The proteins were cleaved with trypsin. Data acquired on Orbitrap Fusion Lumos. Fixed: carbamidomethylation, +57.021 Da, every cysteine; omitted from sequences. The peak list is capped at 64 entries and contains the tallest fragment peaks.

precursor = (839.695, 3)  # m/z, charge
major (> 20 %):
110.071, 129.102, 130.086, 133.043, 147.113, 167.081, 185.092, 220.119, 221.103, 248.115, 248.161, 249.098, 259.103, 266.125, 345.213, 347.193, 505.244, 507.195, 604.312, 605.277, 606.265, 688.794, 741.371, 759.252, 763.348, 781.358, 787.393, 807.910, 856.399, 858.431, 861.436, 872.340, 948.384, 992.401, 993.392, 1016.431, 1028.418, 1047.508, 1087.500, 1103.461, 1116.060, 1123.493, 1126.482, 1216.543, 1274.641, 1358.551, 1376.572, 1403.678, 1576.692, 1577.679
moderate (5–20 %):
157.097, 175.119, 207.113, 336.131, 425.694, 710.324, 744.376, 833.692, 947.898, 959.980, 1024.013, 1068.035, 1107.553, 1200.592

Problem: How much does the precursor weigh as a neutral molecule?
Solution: Mass (neutral) 2516.063 Da, computed as (m/z − 1.00728) × 3.

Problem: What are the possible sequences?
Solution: {"QHSGNVSACSLCLSCDHVCPTK": "99%"}

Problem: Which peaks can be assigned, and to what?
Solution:
- imm. H, 110.071
- y(1)-H2O, 129.102
- y(1)-NH3, 130.086
- imm. C(cam), 133.043
- y(1), 147.113
- b(2)-H2O, 248.115
- y(2), 248.161
- b(2)-NH3, 249.098
- internal SGN, 259.103
- b(2), 266.125
- b(3)-NH3, 336.131
- y(3), 345.213
- y(4), 505.244
- b(5)-NH3, 507.195
- y(5), 604.312
- b(6)-H2O, 605.277
- b(6)-NH3, 606.265
- y(11)^2, 688.794
- b(7), 710.324
- y(6), 741.371
- b(8)-H2O, 763.348
- b(8), 781.358
- precursor-H2O^3, 833.692
- y(7), 856.399
- y(16)^2, 947.898
- b(17)-H2O^2, 948.384
- y(8), 1016.431
- b(10), 1028.418
- y(9), 1103.461
- b(11)-H2O, 1123.493
- y(20)^2, 1126.482
- y(10), 1216.543
- y(11), 1376.572
- y(13), 1576.692
Apparently also in the isolation window: KM(ox)EGAVWTNAEVAEK, charge 2, m/z 839.91; its peaks: y(3) 347.193, y(8) 861.436, y(9) 1047.508, y(12) 1274.641, y(13) 1403.678